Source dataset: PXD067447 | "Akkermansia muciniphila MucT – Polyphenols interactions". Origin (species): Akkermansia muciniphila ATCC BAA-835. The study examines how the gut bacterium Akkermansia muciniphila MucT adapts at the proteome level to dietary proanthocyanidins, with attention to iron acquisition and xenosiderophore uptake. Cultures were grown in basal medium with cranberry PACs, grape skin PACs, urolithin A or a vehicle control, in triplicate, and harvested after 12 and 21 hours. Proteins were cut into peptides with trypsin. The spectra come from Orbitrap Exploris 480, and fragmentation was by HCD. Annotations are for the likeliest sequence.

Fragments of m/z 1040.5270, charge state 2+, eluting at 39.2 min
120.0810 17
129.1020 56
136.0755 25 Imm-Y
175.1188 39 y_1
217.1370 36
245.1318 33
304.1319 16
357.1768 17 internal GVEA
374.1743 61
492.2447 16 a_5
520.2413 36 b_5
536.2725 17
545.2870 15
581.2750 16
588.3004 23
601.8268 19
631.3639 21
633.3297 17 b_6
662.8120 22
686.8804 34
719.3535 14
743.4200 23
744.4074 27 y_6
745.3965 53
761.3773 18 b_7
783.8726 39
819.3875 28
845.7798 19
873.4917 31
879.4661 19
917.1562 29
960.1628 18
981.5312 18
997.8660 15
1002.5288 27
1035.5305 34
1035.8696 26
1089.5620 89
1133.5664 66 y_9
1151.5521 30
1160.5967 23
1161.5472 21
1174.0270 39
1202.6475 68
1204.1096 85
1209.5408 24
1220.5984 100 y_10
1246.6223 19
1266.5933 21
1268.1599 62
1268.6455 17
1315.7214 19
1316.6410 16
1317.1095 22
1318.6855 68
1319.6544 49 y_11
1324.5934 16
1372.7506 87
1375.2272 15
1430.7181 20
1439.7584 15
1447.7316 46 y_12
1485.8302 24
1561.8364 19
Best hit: YGVEAIQVSPEYPMLIDR
Posterior probability: 0.90
Mods: none
Mass error: +2.3 ppm
Order not fixed by the main ion series: Y1-A5, P10-Y12, P13-D17